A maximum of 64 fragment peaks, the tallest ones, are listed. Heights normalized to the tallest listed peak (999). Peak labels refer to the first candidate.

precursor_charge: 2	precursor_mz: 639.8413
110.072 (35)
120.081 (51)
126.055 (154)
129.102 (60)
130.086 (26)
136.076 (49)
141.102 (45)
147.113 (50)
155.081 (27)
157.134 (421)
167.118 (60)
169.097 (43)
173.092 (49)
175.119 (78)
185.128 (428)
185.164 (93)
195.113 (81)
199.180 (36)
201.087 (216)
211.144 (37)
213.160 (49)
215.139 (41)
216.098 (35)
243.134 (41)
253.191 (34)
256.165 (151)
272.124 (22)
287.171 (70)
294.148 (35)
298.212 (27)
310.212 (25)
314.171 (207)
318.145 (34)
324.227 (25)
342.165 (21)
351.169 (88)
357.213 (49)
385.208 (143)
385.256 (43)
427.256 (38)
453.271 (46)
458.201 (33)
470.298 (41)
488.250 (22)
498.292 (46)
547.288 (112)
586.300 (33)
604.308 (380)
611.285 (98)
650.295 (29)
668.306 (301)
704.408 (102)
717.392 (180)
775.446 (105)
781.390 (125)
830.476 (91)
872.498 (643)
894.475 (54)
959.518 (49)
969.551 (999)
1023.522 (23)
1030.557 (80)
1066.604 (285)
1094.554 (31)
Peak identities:
ion	m/z
y1 +K	147.113
y2 +M[Oxidation]	294.148
y3 +G	351.169
y5 +PY	611.285
y6 +G	668.306
y7 +I	781.390
y8 +L	894.475
y9 +E	1023.522
y10 +A	1094.554
b2 +AL	185.128
b3 +A	256.165
b4 +E	385.208
b5 +L	498.292
y1-H2O	129.102
y1-NH3	130.086
y3-CH4SO	287.171
y5-CH4SO	547.288
y6-CH4SO	604.308
y7-CH4SO	717.392
y8-CH4SO	830.476
y9-CH4SO	959.518
y10-CH4SO	1030.557
b2-H2O	167.118
a2	157.134
a4	357.213
a5	470.298
int LAE	314.171
int GPY	318.145
int LAEL	427.256
imm. Y	136.076
Sequence: ALAELIGPYGM[Oxidation]K
Probability correct: 0.99
Formula: C58H95N13O17S
Error: -0.7 ppm
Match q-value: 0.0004
Measured neutral mass: 1277.668 Da

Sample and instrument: Species in the dataset: Spodoptera frugiperda and Trichoplusia ni. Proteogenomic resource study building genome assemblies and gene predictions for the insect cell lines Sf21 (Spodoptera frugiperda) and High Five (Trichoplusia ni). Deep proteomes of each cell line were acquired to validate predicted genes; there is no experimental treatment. Conditions of this sample: strain: Sf21; material: cells; extract: tryptic peptides, high pH reversed-phase prefractionated; method: MaxQuant Andromeda peak list, HCD FTMS. Enzyme: trypsin. Processing: isotope clusters collapsed and converted to charge 1; other peaks left as measured.